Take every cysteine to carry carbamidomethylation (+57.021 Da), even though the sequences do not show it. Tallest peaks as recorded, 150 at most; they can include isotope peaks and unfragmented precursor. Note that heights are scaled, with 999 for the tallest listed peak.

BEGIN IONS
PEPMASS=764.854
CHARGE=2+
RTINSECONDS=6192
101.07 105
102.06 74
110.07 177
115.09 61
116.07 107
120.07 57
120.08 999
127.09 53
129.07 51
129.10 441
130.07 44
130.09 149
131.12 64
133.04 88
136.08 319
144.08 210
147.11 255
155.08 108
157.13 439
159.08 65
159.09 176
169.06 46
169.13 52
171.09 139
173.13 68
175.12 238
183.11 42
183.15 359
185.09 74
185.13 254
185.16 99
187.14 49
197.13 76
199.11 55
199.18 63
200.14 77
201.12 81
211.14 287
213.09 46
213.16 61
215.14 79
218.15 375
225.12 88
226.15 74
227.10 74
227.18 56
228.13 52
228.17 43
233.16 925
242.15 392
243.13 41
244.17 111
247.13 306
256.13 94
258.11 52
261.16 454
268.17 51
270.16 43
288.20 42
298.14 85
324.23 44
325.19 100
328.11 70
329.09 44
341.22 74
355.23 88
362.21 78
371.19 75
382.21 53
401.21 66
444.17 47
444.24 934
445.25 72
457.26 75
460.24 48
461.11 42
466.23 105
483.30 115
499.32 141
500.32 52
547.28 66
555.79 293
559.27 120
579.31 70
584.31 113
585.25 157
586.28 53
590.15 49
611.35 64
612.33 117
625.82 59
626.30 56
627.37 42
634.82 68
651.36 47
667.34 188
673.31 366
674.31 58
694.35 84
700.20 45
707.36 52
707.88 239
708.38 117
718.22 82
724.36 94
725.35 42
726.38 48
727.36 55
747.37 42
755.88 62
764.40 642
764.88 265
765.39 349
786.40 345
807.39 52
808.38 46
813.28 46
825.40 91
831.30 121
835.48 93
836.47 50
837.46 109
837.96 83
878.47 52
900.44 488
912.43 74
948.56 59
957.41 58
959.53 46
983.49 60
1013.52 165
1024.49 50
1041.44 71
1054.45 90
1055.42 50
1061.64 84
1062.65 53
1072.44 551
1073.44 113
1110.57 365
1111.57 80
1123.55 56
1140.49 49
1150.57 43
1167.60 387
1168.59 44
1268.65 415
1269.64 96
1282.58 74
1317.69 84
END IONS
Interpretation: LQLQEDDDDPLID (90%)
Elemental formula: C64H101N15O28
Calculated monoisotopic mass: 1527.6940 Da
Bonds covered: 8 of 12
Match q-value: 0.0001
Protein: Bis(5'-adenosyl)-triphosphatase enpp4 (Enpp4, Q8BTJ4)
Taxon: Mus musculus
Peak identities:
1072.44: b9
242.15: b2
247.13: y2
612.33: b5
483.30: b4
1073.44: b9 13C
101.07: imm. Q
355.23: b3
225.12: b2-NH3
457.26: y4
102.06: imm. E
1282.58: b11
957.41: b8
727.36: b6
1055.42: b9-NH3
Likely co-fragmented peptide: FLTGPLNLNDPEAK, charge 2, m/z 764.90; its peaks: y1 147.11, y2 218.15, b2 261.16, b3 362.21, y4 444.24, y5 559.27, y6 673.31, y7 786.40, y8 900.44, y9 1013.52, y10 1110.57, y11 1167.60, y12 1268.65

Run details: Species sampled: Mus musculus. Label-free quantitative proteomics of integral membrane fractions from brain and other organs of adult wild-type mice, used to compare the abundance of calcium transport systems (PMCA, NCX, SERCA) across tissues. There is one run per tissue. The sample: genotype: wild type; material: spleen; extract: integral membrane fraction (carbonate-extracted); time: adult. Cleavage enzyme: trypsin.